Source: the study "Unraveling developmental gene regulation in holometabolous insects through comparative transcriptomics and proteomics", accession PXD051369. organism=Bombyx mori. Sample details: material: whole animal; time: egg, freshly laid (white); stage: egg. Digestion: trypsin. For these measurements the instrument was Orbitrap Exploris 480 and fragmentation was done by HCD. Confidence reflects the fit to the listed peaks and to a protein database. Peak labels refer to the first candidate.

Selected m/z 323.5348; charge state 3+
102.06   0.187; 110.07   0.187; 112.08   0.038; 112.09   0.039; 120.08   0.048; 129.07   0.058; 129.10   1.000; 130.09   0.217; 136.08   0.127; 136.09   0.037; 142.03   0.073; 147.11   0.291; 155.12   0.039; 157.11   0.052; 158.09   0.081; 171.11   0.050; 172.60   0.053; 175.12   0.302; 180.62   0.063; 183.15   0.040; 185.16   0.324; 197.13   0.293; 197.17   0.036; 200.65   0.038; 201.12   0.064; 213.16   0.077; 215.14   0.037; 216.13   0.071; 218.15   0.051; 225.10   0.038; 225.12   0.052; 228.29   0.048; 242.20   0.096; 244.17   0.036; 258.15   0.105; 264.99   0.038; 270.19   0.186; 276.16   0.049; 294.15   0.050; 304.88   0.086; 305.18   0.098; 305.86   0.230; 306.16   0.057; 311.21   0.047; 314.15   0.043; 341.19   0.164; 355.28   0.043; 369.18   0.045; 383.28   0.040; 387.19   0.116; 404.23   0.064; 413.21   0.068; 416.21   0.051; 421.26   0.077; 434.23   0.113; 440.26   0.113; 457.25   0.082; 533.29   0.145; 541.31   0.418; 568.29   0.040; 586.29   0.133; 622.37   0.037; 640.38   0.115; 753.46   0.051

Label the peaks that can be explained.
imm. H at 110.07 | y(1)-H2O at 129.10 | y(1)-NH3 at 130.09 | y(1) at 147.11 | b(2) at 216.13 | b(3)-H2O at 311.21 | y(2) at 341.19 | y(3) at 440.26 | y(4) at 541.31 | y(5)-H2O at 622.37 | y(5) at 640.38 | y(6) at 753.46

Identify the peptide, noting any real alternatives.
SKLVTVH[Carbamidomethyl]K
Match confidence: 0.90